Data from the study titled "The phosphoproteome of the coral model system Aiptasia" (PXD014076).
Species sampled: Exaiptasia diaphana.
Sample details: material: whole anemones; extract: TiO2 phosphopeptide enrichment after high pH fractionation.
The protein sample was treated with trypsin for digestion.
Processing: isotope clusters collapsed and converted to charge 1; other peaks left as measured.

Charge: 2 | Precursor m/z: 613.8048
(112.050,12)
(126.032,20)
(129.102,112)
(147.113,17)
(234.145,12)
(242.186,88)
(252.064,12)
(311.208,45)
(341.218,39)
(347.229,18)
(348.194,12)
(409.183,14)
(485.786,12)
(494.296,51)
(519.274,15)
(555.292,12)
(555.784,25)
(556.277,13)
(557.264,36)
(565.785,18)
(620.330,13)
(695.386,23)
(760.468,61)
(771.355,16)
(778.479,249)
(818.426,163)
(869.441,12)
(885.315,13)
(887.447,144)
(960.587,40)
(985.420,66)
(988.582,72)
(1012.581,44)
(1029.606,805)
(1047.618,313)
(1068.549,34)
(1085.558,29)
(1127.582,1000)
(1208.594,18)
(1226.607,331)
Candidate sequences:
1. LKS[Phospho]PTTGDLSK (0.99)
Error: -0.4 ppm
Explained intensity: 27%
Bond coverage: 8 of 10
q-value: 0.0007
Order taken from the database: P4-T5, G7-D8
Peak assignments: 129.10 [y1-H2O], 147.11 [y1], 234.15 [y2], 242.19 [b2], 311.21 [b3-H3PO4], 347.23 [y3], 409.18 [b3], 519.27 [y5], 557.26 [y10^2], 620.33 [y6], 818.43 [y8], 887.45 [y9-H3PO4], 985.42 [y9], 1226.61 [parent]